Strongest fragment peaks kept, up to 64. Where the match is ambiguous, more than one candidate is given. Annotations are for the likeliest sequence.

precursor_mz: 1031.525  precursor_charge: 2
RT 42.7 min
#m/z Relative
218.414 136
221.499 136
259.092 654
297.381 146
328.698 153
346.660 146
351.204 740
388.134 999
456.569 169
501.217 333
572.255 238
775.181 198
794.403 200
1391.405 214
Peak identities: 351.204 = y_3 +FGK, 794.403 = y_8, 259.092 = b_2 +(ac)-SE, 388.134 = b_3 +E, 501.217 = b_4 +I, 572.255 = b_5 +A
Peptide candidates:
- (ac)-SEEIAKAQVAQAGGDTIFGK: highly likely
Backbone bonds with an ion: 6 of 19; Protein: Histidine triad nucleotide-binding protein 1 (HINT1, B5XBP3); Residues: 2-21; Order taken from the database: S1-E2, K6-A12, G13-I17, F18-K20

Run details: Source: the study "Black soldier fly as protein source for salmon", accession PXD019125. The analysed material came from Salmo salar. Sample details: material: skin mucus; time: 7 weeks of feeding. Cleaved with trypsin. Instrument: Q Exactive, HCD.